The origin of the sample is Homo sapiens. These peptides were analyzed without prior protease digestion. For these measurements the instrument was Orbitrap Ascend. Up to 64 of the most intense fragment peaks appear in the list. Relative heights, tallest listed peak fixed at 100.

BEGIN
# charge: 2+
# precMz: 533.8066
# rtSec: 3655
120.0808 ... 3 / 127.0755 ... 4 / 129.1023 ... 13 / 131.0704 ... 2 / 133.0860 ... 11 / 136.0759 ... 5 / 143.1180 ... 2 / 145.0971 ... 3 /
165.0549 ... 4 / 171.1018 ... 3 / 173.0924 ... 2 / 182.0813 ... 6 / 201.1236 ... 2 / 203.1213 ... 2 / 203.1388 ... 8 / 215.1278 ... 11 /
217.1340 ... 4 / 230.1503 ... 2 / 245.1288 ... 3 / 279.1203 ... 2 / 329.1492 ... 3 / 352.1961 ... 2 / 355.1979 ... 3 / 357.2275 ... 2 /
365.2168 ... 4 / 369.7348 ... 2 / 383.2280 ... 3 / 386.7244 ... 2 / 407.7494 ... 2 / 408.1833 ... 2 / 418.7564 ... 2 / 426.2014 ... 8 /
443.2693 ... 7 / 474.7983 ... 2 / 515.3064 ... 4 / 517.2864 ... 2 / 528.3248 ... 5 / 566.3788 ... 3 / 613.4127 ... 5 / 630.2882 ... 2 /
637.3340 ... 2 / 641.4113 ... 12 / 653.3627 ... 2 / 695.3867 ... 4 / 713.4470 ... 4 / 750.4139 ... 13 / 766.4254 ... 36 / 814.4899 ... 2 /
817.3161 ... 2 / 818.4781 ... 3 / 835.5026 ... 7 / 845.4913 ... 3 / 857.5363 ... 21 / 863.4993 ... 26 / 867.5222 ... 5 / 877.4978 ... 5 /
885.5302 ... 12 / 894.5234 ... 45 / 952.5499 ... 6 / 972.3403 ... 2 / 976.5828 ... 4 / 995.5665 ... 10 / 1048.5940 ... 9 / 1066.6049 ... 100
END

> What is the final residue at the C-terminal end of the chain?
Y, that is, tyrosine.

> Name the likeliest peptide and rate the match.
ATKARIPFY (0.99)

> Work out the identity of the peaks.
ion	m/z
p	1066.6049
y(7)	894.5234
y(6)	766.4254
a(8)	857.5363
b(8)	885.5302
b(6)	641.4113
y(8)	995.5665
y(3)	426.2014
b(8)²⁺	443.2693
y(1)	182.0813
immonium Y	136.0759
b(5)	528.3248
y(7)-NH3	877.4978
b(8)-H2O	867.5222
a(6)	613.4127
y(5)	695.3867
a(2)	145.0971
b(4)-NH3	355.1979
immonium F	120.0808
y(2)	329.1492
b(2)	173.0924
b(7)²⁺	369.7348

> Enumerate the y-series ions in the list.
y1, y2, y3, y5, y6, y7 and y8.

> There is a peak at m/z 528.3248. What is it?
m/z 528.3248 corresponds to b(5), i.e. the first 5 residues (ATKAR), charge 1+.